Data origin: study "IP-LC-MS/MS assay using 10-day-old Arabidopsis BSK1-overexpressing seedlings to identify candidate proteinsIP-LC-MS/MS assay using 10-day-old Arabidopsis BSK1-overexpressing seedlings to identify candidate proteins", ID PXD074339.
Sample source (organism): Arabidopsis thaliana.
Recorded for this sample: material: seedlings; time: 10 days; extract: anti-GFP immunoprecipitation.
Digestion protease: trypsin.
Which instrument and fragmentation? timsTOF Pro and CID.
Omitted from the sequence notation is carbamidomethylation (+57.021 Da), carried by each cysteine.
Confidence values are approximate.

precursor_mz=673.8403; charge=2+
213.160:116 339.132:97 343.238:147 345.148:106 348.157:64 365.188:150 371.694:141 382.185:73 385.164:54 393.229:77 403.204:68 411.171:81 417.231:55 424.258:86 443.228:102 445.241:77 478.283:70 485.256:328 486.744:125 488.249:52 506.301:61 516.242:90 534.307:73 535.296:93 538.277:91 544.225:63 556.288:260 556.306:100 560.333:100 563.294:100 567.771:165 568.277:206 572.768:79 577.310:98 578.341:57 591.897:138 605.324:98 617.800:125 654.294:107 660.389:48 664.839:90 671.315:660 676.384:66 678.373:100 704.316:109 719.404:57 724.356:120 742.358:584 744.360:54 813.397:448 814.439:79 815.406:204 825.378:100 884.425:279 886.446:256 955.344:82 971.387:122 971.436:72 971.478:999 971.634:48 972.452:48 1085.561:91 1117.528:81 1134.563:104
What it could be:
* LVYSAAAN[Deamidated]ASHNK | 99%
Modified residues: deamidation on N8; Explained intensity: 41%; Bond coverage: 8 of 12; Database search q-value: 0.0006; Residues whose order the peaks leave open: L1-V2, S10-K13
Peak assignments: 485.256 (y4) | 556.288 (y5 +A) | 671.315 (y6 +N[Deamidated]) | 742.358 (y7 +A) | 813.397 (y8 +A) | 884.425 (y9 +A) | 971.436 (y10 +S) | 567.771 (y11^2 +Y) | 213.160 (b2 +LV) | 605.324 (b6) | 676.384 (b7 +A) | 538.277 (y5-H2O) | 654.294 (y6-NH3) | 724.356 (y7-H2O) | 445.241 (b4-H2O) | 664.839 (precursor-H2O^2) | 568.277 (y11^2 M+1)